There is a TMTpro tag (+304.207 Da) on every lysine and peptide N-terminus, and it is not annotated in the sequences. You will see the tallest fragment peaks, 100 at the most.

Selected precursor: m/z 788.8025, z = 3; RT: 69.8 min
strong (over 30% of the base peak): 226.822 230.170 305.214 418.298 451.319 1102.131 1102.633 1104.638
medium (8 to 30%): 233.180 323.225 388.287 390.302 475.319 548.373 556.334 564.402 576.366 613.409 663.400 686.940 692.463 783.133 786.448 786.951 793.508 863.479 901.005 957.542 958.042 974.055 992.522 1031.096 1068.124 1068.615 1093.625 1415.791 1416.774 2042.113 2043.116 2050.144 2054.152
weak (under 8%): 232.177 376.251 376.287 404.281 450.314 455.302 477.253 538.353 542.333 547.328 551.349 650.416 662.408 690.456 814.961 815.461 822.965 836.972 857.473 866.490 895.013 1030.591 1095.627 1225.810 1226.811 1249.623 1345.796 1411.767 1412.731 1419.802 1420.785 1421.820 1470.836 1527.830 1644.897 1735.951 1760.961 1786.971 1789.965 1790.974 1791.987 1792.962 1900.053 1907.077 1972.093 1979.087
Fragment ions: y1 +K = 451.319, y2 +L = 564.402, y3 +Q = 692.463, y4 +T = 793.508, y5 +K = 1225.810, y5++ = 613.409, y6++ +F = 686.940, y10++ = 895.013, y12++ +GT = 974.055, b1 +L = 418.298, b2 +G = 475.319, b3 +T = 576.366, b4 +S = 663.400, b6 +AE = 863.479, b7 +E = 992.522, b9++ +FK = 786.448, b10++ +T = 836.972, b11++ +Q = 901.005, b12++ +L = 957.542, a1 = 390.302, a3 = 548.373, p-NH3+++ = 783.133, cleaved tag = 305.214, b9++ M+1 = 786.951, b12++ M+1 = 958.042, y5 M+1 = 1226.811
Shortlist:
#1 LGTSAEEFKTQLK	99%
Modified residues: only the fixed ones | Calculated monoisotopic mass: 2363.3882 Da | Explained intensity: 36% | Bond coverage: 11 of 12 | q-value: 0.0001 | Protein: Ribonuclease Y 2 (rny2, Q6ML54) | Position in protein: 150-162 | Taxon: Bdellovibrio bacteriovorus | Measured neutral mass: 2363.386 Da | Order taken from the database: A5-E6

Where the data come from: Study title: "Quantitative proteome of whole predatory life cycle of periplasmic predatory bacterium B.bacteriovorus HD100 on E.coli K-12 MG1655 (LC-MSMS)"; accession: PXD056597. Species sampled: Bdellovibrio bacteriovorus HD100. Enzyme used for proteolysis: trypsin. Measured on Orbitrap Fusion Lumos.